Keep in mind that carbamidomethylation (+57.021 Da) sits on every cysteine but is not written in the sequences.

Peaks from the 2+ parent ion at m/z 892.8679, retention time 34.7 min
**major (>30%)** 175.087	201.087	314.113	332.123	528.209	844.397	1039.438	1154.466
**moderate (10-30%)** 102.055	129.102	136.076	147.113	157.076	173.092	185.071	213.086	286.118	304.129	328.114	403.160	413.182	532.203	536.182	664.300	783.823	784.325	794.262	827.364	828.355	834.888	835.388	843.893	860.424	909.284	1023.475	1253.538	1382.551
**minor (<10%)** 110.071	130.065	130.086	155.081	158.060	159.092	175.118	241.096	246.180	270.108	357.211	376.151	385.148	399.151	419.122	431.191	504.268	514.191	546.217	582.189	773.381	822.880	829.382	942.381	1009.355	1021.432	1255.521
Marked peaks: 102.055 immonium E, 129.102 y1-H2O, 130.086 y1-NH3, 136.076 immonium Y, 147.113 y1, 159.092 immonium W, 173.092 a2, 201.087 b2, 213.086 internal-DP, 246.180 y2, 304.129 internal-EW[Oxidation]-CO, 314.113 internal-EW[Oxidation]-H2O, 328.114 internal-DPD, 332.123 internal-EW[Oxidation], 357.211 y3-H2O, 376.151 internal-PDY, 385.148 b3-H2O, 403.160 b3, 413.182 internal-W[Oxidation]EV-H2O, 419.122 internal-CEE, 431.191 internal-W[Oxidation]EV, 504.268 y4, 514.191 b4-H2O, 532.203 b4, 536.182 internal-PDYC, 546.217 internal-W[Oxidation]EVD, 582.189 internal-YCEE, 664.300 y5, 783.823 y12-H2O^2, 784.325 y12-NH3^2, 794.262 internal-PDYCEE, 827.364 y6, 942.381 y7, 1021.432 y8-H2O, 1039.438 y8, 1154.466 y9, 1253.538 y10
First choice: AEW[Oxidation]EVDPDYCEEVK [0.90]
Elemental formula: C77H109N17O30S; Calculated mass: 1783.7247 Da; Cleavages seen: 11 of 13; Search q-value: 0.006; Taxon: Homo sapiens; Measured neutral mass: 1783.721 Da

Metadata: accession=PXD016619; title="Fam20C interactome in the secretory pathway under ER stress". Taxon: Homo sapiens. Sample conditions: strain: HepG2; material: cells; genotype: FLAG-tagged Fam20C overexpression; extract: anti-FLAG immunoprecipitation, in-gel digest. Enzyme used for proteolysis: trypsin. Measured on Q Exactive (HCD).